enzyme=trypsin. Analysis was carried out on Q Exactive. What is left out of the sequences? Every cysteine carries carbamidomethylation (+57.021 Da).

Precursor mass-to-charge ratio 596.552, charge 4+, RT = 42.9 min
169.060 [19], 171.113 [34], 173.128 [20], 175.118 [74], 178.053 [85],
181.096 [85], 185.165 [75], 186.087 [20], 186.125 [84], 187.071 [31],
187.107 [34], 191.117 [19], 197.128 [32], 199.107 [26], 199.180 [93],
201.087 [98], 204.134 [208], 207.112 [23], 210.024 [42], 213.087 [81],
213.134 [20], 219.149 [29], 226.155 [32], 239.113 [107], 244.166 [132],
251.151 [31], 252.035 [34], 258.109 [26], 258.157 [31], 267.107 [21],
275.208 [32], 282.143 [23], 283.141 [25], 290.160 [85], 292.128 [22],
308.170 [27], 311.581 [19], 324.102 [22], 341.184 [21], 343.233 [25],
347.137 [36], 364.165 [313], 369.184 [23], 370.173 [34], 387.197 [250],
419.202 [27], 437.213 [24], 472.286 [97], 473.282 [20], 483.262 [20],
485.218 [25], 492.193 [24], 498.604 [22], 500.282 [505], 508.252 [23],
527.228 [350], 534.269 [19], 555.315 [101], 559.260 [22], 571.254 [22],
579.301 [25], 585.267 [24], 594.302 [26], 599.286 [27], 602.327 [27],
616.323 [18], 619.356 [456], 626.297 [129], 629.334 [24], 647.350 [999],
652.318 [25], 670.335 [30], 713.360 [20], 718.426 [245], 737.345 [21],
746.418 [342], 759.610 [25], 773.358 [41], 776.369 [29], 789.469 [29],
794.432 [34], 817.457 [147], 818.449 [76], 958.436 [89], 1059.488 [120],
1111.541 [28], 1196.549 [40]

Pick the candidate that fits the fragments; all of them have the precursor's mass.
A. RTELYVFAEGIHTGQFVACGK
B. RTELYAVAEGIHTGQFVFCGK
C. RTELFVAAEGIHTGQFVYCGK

The answer is C. Ion matches (b and y): 6 for A, 6 for B and 15 for C.

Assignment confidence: 0.99
Marked peaks: int(EG-H2O) 169.060, int(VA) 171.113, int(GQ) 186.087, y2-H2O 186.125, int(EG) 187.071, y2-NH3 187.107, int(AE) 201.087, y2 204.134, int(HT) 239.113, int(IH) 251.151, int(AEG) 258.109, b2 258.157, int(GIH) 308.170, int(YC) 324.102, y3-NH3 347.137, y3 364.165, b3-H2O 369.184, b3-NH3 370.173, b3 387.197, y11^3 437.213, a4 472.286, b4-NH3 483.262, b4 500.282, y4 527.228, a5 619.356, y5 626.297, b5-H2O 629.334, b5 647.350, a6 718.426, b6 746.418, y6 773.358, b7 817.457, y8 958.436, y9 1059.488, y10 1196.549